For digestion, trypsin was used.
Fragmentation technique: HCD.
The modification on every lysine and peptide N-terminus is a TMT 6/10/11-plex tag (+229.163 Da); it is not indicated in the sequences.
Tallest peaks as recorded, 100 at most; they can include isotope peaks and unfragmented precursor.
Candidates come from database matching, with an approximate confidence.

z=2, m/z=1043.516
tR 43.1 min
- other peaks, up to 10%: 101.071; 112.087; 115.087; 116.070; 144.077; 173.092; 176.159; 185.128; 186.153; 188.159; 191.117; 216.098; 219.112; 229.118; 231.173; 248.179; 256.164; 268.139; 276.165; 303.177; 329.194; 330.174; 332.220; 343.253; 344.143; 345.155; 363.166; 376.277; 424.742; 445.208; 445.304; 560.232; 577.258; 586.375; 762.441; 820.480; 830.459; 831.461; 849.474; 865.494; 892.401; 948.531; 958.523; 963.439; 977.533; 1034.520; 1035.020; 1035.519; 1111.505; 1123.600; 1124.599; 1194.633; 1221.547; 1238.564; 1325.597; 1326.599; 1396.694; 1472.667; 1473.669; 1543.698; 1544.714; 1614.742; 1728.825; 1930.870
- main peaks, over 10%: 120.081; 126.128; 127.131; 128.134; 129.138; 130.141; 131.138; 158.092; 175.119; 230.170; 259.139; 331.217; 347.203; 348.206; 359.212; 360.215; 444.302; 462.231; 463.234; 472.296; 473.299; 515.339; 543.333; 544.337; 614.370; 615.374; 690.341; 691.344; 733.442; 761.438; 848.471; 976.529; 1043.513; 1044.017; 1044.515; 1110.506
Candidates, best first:
- ELAAFSQFASDLDDATR	90%
Molecular formula: C88[13C]4H141N22[15N]O32; Calculated monoisotopic mass: 2085.0218 Da; Share of listed intensity explained: 97%; Bonds covered: 15 of 16; Observed mass: 2085.017 Da; Stretches of unproven order: S10-D11
Fragment matches:
101.07  Imm-Q
112.09  Imm-R-NH3
120.08  Imm-F
126.13  reporter
127.13  reporter
128.13  reporter
129.14  reporter
130.14  reporter
131.14  reporter
158.09  y1-NH3
173.09  internal-AT
175.12  y1
185.13  internal-LA
191.12  internal-AF-CO
216.10  internal-SQ
219.11  internal-AF
229.12  internal-DL
230.17  intact tag
231.17  intact tag M+1
256.16  internal-LAA
259.14  y2-NH3
276.17  y2
329.19  y3-H2O
330.17  y3-NH3
331.22  a1
332.22  a1 M+1
344.14  internal-DLD
345.16  internal-FSQ-H2O
347.20  y3
348.21  y3 M+1
359.21  b1
360.22  b1 M+1
363.17  internal-FSQ
444.30  a2
445.21  y4-NH3
445.30  a2 M+1
462.23  y4
463.23  y4 M+1
472.30  b2
473.30  b2 M+1
515.34  a3
543.33  b3
544.34  b3 M+1
560.23  y5-NH3
577.26  y5
586.38  a4
614.37  b4
615.37  b4 M+1
690.34  y6
691.34  y6 M+1
733.44  a5
761.44  b5
762.44  b5 M+1
820.48  a6
830.46  b6-H2O
831.46  b6-H2O M+1
848.47  b6
849.47  b6 M+1
892.40  y8
948.53  a7
958.52  b7-H2O
963.44  y9
976.53  b7
977.53  b7 M+1
1034.52  parent-H2O 2+
1035.02  parent-H2O 2+ M+1
1035.52  parent-H2O 2+ M+2
1043.51  parent 2+
1044.02  parent 2+ M+1
1044.52  parent 2+ M+2
1110.51  y10
1111.51  y10 M+1
1123.60  b8
1124.60  b8 M+1
1194.63  b9
1221.55  y11-NH3
1238.56  y11
1325.60  y12
1326.60  y12 M+1
1396.69  b11
1472.67  y13
1473.67  y13 M+1
1543.70  y14
1544.71  y14 M+1
1614.74  y15